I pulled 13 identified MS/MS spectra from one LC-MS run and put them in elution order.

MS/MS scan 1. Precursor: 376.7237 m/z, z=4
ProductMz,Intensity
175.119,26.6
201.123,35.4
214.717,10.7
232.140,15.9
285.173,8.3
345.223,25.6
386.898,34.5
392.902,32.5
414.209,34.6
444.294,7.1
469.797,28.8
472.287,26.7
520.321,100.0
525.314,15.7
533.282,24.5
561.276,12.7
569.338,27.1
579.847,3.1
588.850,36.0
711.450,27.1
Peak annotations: 175.119 = y1, 232.140 = y2, 345.223 = y3, 392.902 = y11³⁺, 444.294 = y4, 469.797 = y9²⁺, 520.321 = y10²⁺, 579.847 = y11-H2O²⁺, 588.850 = y11²⁺, 711.450 = y7
Candidate peptides:
1) VDLHTARPGIVIGR	confident, 99%

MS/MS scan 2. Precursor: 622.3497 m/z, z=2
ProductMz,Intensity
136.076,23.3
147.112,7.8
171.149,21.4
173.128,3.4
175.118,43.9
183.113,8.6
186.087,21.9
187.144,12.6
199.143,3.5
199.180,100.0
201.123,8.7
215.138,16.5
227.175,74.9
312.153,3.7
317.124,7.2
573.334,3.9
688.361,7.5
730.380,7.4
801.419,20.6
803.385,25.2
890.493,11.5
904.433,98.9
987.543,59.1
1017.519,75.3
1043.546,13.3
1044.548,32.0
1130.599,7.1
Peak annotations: 147.112 = y1, 186.087 = int. QG, 187.144 = int. IT-CO, 199.180 = a2, 215.138 = int. IT, 227.175 = b2, 573.334 = y6, 688.361 = y7, 803.385 = y8, 904.433 = y9, 1017.519 = y10, 1130.599 = y11
Candidate peptides:
1) ILITDDAAQGVK	confident, 99%

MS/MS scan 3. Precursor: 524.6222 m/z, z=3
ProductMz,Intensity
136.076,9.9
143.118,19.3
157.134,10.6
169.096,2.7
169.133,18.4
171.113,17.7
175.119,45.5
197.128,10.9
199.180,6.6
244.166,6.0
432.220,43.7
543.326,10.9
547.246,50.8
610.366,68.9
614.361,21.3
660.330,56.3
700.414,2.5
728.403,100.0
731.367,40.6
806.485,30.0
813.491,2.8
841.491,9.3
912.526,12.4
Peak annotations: 175.119 = y1, 432.220 = y4, 543.326 = b5, 547.246 = y5, 614.361 = b6, 660.330 = y6, 700.414 = a7, 728.403 = b7, 731.367 = y7, 813.491 = a8, 841.491 = b8, 912.526 = b9
Candidate peptides:
1) RAITTANLALDAADR	confident, 99%

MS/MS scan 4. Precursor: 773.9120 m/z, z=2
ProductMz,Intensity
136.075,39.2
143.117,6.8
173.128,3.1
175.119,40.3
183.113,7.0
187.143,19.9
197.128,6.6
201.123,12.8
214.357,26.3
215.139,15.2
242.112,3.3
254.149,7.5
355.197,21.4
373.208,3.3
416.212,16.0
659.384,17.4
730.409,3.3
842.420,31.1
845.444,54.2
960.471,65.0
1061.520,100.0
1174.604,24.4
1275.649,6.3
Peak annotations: 173.128 = a2, 175.119 = y1, 183.113 = b2-H2O, 187.143 = int. TL-CO, 197.128 = int. TL-H2O, 201.123 = b2, 215.139 = int. TL, 254.149 = b3-H2O, 355.197 = b4-H2O, 373.208 = b4, 659.384 = y6, 845.444 = y8, 960.471 = y9, 1061.520 = y10, 1174.604 = y11, 1275.649 = y12
Candidate peptides:
1) LSATLTDGEGLVQSR	confident, 99%

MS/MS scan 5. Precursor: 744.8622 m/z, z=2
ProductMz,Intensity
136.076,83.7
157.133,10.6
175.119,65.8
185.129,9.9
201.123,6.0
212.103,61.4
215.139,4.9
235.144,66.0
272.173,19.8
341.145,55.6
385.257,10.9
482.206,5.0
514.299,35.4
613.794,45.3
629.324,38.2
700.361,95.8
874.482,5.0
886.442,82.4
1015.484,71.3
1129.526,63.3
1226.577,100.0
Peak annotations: 136.076 = imm. Y, 175.119 = y1, 212.103 = int. PN, 235.144 = a2, 272.173 = y2, 341.145 = int. PNE, 385.257 = y3, 514.299 = y4, 613.794 = y10²⁺, 629.324 = y5, 700.361 = y6, 886.442 = y7, 1015.484 = y8, 1129.526 = y9, 1226.577 = y10
Candidate peptides:
1) YVPNEWADELPR	confident, 99%

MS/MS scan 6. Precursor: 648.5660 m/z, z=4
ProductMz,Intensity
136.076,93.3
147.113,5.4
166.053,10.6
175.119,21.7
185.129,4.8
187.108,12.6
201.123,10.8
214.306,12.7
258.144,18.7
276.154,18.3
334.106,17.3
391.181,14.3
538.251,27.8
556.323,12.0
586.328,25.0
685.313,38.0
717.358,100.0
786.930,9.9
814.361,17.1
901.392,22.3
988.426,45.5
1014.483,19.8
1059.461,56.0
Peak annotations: 136.076 = imm. Y, 147.113 = y1, 185.129 = int. AL, 258.144 = y2-H2O, 276.154 = y2, 334.106 = int. AM(+15.99)D, 391.181 = y3, 538.251 = y4, 586.328 = b12²⁺, 685.313 = y5, 717.358 = b14²⁺, 814.361 = y6, 901.392 = y7, 988.426 = y8, 1059.461 = y9
Candidate peptides:
1) AGYKPGKDVALAM(+15.99)DVASSEFFDEK	fairly confident, 90%

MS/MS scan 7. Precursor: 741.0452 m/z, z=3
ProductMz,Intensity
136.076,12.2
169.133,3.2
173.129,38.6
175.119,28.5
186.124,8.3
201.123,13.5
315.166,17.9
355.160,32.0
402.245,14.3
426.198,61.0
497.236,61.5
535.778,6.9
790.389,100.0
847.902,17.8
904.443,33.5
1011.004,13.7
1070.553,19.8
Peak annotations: 136.076 = imm. Y, 173.129 = a2, 175.119 = y1, 201.123 = b2, 315.166 = b3, 402.245 = y3, 790.389 = y13²⁺, 847.902 = y14²⁺, 904.443 = y15²⁺, 1011.004 = y17²⁺
Candidate peptides:
1) SINVLDPTSELSRYEDQVR	fairly confident, 90%

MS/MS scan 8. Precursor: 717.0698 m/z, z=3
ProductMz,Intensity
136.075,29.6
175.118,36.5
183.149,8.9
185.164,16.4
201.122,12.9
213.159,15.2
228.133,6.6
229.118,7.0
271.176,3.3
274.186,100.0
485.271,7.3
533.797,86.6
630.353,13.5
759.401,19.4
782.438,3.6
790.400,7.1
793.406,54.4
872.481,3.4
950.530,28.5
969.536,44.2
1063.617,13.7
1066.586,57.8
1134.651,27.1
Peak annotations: 175.118 = y1, 185.164 = a2, 213.159 = b2, 228.133 = int. IN, 274.186 = y2, 485.271 = y9²⁺, 533.797 = y10²⁺, 630.353 = y6, 759.401 = y7, 782.438 = b8-H2O, 872.481 = y8, 969.536 = y9, 1066.586 = y10
Candidate peptides:
1) VLINTGTTPSVPPIEGLADVR	fairly confident, 90%

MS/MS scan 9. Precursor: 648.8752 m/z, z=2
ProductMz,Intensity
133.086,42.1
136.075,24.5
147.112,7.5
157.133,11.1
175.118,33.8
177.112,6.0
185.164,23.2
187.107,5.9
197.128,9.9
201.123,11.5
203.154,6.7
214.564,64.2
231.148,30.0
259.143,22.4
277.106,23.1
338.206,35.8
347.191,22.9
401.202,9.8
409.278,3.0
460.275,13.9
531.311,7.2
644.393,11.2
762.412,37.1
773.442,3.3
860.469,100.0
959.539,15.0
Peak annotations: 147.112 = y1, 197.128 = a2, 338.206 = b3, 347.191 = y3, 401.202 = int. SELA, 460.275 = y4, 531.311 = y5, 644.393 = y6, 773.442 = y7, 860.469 = y8, 959.539 = y9
Candidate peptides:
1) (-17.03)-QILVSELALAEK	confident, 99%

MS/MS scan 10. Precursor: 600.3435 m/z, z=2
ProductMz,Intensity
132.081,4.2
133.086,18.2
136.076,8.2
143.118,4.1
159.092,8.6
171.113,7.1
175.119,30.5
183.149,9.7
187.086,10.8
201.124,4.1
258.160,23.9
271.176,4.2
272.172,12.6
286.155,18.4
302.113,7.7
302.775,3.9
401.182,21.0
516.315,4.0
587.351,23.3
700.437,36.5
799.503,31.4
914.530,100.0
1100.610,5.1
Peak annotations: 159.092 = imm. W, 175.119 = y1, 258.160 = a2, 271.176 = y2-NH3, 286.155 = b2, 302.113 = int. WD, 401.182 = b3, 516.315 = y4, 587.351 = y5, 700.437 = y6, 799.503 = y7, 914.530 = y8, 1100.610 = y9
Candidate peptides:
1) VWDVLAEVIR	confident, 99%

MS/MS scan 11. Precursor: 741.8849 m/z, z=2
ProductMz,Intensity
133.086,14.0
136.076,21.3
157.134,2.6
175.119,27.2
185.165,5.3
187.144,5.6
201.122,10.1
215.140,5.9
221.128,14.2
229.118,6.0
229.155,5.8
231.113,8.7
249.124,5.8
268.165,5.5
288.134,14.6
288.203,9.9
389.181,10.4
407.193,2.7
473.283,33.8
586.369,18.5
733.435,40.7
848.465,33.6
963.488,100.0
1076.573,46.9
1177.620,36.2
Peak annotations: 175.119 = y1, 187.144 = int. TL-CO, 201.122 = int. LD-CO, 215.140 = int. TL, 221.128 = int. TF-CO, 229.118 = int. LD, 231.113 = int. TF-H2O, 249.124 = int. TF, 288.134 = b3-H2O, 288.203 = y2, 389.181 = b4-H2O, 407.193 = b4, 473.283 = y4, 586.369 = y5, 733.435 = y6, 848.465 = y7, 963.488 = y8, 1076.573 = y9, 1177.620 = y10
Candidate peptides:
1) GTFTLDDFLGQLR	confident, 99%

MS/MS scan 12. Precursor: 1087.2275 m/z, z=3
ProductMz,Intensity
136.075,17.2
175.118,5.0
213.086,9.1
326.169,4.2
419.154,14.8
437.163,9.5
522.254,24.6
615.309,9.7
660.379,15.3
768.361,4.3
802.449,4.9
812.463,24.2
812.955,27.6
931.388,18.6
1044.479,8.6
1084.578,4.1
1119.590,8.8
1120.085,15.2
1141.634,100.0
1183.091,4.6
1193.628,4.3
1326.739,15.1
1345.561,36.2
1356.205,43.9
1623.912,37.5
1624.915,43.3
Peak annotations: 136.075 = imm. Y, 175.118 = y1, 213.086 = int. PD, 326.169 = int. LPD, 419.154 = b4-H2O, 437.163 = b4, 615.309 = int. PDLFAA, 660.379 = y5, 802.449 = y7, 812.463 = y15²⁺, 1119.590 = y21²⁺, 1120.085 = y21²⁺ 13C, 1141.634 = y10, 1326.739 = y12, 1623.912 = y15, 1624.915 = y15 13C
Candidate peptides:
1) YGSELPDLFAAIDEDPSLGKPLEAAPQFLR	fairly confident, 90%

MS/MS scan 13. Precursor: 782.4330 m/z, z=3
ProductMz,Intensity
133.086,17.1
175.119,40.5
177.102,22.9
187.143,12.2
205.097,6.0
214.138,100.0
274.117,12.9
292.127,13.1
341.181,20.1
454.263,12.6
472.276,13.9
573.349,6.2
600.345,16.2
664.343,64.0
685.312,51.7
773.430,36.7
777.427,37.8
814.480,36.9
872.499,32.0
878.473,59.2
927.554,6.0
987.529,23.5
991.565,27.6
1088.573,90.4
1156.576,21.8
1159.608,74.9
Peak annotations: 175.119 = y1, 187.143 = a2, 341.181 = b4-H2O, 454.263 = b5-H2O, 472.276 = b5, 600.345 = y5-CH4SO, 664.343 = y5, 777.427 = y6, 814.480 = y7-CH4SO, 878.473 = y7, 927.554 = y8-CH4SO, 991.565 = y8, 1156.576 = b13
Candidate peptides:
1) LTGSIPAGATATDVVLTITQM(+15.99)LR	fairly confident, 90%

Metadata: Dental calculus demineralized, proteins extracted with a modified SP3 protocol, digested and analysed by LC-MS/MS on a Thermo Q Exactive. Sample details: organism: Homo sapiens (ancient); material: dental calculus; extract: demineralized, SP3 protein extraction. The proteins underwent trypsin digestion. Instrument | Q Exactive.